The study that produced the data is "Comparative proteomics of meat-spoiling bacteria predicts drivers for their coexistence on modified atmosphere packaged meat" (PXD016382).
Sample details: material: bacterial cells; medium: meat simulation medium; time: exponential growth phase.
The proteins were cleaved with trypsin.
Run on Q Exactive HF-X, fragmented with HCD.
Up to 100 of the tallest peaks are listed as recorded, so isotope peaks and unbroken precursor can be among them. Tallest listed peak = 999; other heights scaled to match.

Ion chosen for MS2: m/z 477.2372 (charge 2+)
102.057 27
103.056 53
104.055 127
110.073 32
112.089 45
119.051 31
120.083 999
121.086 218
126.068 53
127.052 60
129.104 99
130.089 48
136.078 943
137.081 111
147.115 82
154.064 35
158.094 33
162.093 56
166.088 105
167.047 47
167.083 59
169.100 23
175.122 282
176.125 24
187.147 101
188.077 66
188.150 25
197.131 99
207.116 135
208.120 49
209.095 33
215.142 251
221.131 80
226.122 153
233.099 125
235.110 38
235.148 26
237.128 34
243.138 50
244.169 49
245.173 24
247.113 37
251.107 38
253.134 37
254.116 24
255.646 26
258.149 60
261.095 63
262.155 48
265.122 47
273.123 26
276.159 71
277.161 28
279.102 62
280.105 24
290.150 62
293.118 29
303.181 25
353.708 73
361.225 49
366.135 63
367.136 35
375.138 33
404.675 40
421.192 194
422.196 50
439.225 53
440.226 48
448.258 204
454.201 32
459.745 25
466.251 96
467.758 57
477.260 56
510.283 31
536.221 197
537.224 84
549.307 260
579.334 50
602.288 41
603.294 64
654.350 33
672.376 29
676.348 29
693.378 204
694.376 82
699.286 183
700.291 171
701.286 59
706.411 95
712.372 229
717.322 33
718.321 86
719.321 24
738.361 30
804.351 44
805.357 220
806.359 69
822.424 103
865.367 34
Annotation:
m/z 102.057: imm. E
m/z 104.055: imm. M
m/z 112.089: imm. R-NH3
m/z 136.078: imm. Y
m/z 137.081: imm. Y iso1
m/z 158.094: y1-NH3
m/z 175.122: y1
m/z 176.125: y1 iso1
m/z 233.099: a2
m/z 261.095: b2
m/z 303.181: y2
m/z 375.138: b3
m/z 466.251: y3
m/z 579.334: y4
m/z 676.348: y5-NH3
m/z 693.378: y5
m/z 694.376: y5 iso1
m/z 822.424: y6
Likeliest peptide: MENLYQR
How sure: confident
Modified residues: none
Chemical formula: C40H64N12O13S
Precursor error: +17.0 ppm
Share of listed intensity explained: 26%
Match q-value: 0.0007
Protein match: Uncharacterized protein (CKN69_12790, A0A7Z8CWP3)
Location: 1-7
Species: Carnobacterium divergens
Measured neutral mass: 952.460 Da
Order not fixed by the main ion series: none
Probable co-eluting peptide: FSDYYEK (2+), giving y1 147.115, b2 235.110, y2 276.159, y3 439.225, y4 602.288, y5 717.322, y6 804.351